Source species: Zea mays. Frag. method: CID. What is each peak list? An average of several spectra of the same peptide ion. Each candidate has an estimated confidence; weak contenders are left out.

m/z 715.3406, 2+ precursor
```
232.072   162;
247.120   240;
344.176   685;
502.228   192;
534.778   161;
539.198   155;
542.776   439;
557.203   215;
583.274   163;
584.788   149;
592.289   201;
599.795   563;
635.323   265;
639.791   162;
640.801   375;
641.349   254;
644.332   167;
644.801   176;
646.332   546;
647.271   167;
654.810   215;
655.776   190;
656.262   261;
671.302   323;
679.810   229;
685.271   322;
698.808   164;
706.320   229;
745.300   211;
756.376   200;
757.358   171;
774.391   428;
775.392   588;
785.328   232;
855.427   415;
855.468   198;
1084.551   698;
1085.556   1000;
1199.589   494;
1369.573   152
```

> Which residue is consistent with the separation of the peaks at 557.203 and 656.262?
Here the gap is 99.059, a match for valine (V) with its residue mass of 99.068.

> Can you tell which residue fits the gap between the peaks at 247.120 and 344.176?
Difference 97.056, in line with proline (P) (residue mass 97.053).

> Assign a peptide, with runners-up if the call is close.
#1 AC[Carbamidomethyl]NPNVQSSKPLD	very strong

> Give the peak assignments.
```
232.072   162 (b_2+);
247.120   240 (y_2+);
344.176   685 (y_3+);
502.228   192 (?);
534.778   161 (?);
539.198   155 (b_5-H2O+);
542.776   439 (y_10++);
557.203   215 (b_5+);
583.274   163 (b_11-H2O++);
584.788   149 (?);
592.289   201 (?);
599.795   563 (y_11++);
635.323   265 (?);
639.791   162 (?);
640.801   375 (?);
641.349   254 (?);
644.332   167 (?);
644.801   176 (?);
646.332   546 (y_6+);
647.271   167 (?);
654.810   215 (?);
655.776   190 (?);
656.262   261 (b_6+);
671.302   323 (y_12-NH3++);
679.810   229 (y_12++);
685.271   322 (?);
698.808   164 (?);
706.320   229 (prec-H2O++);
745.300   211 (?);
756.376   200 (y_7-H2O+);
757.358   171 (y_7-NH3+);
774.391   428 (y_7+);
775.392   588 (?);
785.328   232 (?);
855.427   415 (y_8-H2O+);
855.468   198 (?);
1084.551   698 (y_10+);
1085.556   1000 (?);
1199.589   494 (?);
1369.573   152 (?)
```

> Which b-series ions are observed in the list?
b2, b5 and b6.